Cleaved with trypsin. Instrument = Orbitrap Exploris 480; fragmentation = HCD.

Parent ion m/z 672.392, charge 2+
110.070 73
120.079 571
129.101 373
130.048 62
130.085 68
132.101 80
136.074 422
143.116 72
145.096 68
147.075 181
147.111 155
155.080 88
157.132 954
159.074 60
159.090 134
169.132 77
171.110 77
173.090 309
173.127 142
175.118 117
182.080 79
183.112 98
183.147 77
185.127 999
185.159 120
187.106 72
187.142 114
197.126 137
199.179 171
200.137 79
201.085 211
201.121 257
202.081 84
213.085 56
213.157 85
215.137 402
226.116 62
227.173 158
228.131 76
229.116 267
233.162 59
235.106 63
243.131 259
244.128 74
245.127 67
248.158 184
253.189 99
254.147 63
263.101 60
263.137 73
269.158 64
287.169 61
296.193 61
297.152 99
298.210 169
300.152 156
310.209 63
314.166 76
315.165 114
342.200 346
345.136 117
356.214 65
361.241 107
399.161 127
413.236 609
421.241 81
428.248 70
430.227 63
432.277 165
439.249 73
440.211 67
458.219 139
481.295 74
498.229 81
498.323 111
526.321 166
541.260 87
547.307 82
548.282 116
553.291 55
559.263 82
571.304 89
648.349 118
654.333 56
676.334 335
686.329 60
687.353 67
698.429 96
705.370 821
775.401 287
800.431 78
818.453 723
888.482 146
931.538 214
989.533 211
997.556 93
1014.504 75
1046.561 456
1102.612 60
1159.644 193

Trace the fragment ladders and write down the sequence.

Since the precursor at m/z 672.392 has charge 2+, its neutral mass is 1342.769 Da.

y-ion ladder, read starting at the C-terminus, from H2O plus a proton (19.018):
y1 147.111: +128.093 = K
y2 248.158: +101.047 = T
y3 361.241: +113.083 = L/I
y4 432.277: +71.036 = A
y5 547.307: +115.030 = D
y6 648.349: +101.042 = T
y7 705.370: +57.021 = G
y8 818.453: +113.083 = L/I
y9 931.538: +113.085 = L/I
y10 1046.561: +115.023 = D
y11 1159.644: +113.083 = L/I
Last y ion to MH+: 184.13 = a gap, perhaps A + L/I

b ladder, read from the N-terminal end, beginning with a proton (1.007):
b2 185.127: +184.120 = a gap, perhaps A + L/I
b3 298.210: +113.083 = L/I
b4 413.236: +115.026 = D
b5 526.321: +113.085 = L/I

That gives <gap 184.120>LDLLGTDALTK; these steps do not settle the rest. L = Leu or Ile.

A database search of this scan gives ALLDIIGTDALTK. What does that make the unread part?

Gap 184.120 -> AL (184.121)
Its calculated mass is 1342.771 Da, and the precursor gives 1342.769.

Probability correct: 99%
Peak annotations:
129.101 → y1-H2O
130.085 → y1-NH3
147.111 → y1
157.132 → a2
185.127 → b2
248.158 → y2
298.210 → b3
300.152 → internal DAL
342.200 → internal LLD
345.136 → internal GTDA
361.241 → y3
413.236 → b4
432.277 → y4
498.323 → a5
526.321 → b5
547.307 → y5
648.349 → y6
705.370 → y7
818.453 → y8
931.538 → y9
1046.561 → y10
1159.644 → y11